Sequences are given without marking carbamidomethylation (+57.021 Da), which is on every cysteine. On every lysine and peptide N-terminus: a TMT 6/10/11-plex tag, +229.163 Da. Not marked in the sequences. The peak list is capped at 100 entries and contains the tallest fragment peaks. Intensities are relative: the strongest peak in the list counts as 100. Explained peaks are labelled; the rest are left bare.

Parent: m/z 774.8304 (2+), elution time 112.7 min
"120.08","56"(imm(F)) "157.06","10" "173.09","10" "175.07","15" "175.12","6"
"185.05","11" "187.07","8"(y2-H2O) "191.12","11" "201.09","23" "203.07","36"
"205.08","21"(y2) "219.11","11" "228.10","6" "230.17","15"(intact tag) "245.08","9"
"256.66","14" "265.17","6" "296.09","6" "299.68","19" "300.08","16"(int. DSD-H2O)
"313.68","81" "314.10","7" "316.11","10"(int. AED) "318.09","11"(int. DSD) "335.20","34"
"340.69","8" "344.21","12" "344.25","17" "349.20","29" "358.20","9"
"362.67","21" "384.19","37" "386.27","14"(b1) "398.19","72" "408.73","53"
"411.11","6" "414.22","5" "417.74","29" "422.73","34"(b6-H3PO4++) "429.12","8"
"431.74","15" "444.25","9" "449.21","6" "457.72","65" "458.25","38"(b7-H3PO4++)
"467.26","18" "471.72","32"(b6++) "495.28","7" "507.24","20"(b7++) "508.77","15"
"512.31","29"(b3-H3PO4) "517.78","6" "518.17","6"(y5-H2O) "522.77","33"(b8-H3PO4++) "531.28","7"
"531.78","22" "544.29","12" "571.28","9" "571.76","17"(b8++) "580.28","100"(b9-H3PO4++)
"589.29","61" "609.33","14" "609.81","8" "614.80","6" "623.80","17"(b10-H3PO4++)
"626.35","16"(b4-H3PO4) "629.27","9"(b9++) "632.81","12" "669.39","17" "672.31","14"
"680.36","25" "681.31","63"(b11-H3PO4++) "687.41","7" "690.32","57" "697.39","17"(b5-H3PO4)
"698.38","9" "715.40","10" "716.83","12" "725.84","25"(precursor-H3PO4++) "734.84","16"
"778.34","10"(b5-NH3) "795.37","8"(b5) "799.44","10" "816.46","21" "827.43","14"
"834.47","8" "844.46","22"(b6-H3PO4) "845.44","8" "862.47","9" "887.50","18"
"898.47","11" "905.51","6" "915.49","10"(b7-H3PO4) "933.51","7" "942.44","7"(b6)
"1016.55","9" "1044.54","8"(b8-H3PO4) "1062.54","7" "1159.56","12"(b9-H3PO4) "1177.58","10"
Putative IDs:
1. RGS[Phospho]NAFAEDSDA | confident
Modified residues: phosphorylation on S3
Neutral mass: 1547.646 Da
Stretches of unproven order: G2-A5, D11-A12

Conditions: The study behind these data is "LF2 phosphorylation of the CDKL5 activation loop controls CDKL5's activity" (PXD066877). The biological source of the sample is Chlamydomonas reinhardtii. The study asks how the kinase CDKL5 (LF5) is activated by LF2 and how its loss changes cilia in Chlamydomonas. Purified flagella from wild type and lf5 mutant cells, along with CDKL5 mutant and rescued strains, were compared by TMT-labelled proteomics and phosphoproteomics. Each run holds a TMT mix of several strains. Recorded for this sample: method: TMT 6-plex, Q Exactive Plus. The proteins underwent trypsin digestion. Fragment ions were generated by HCD.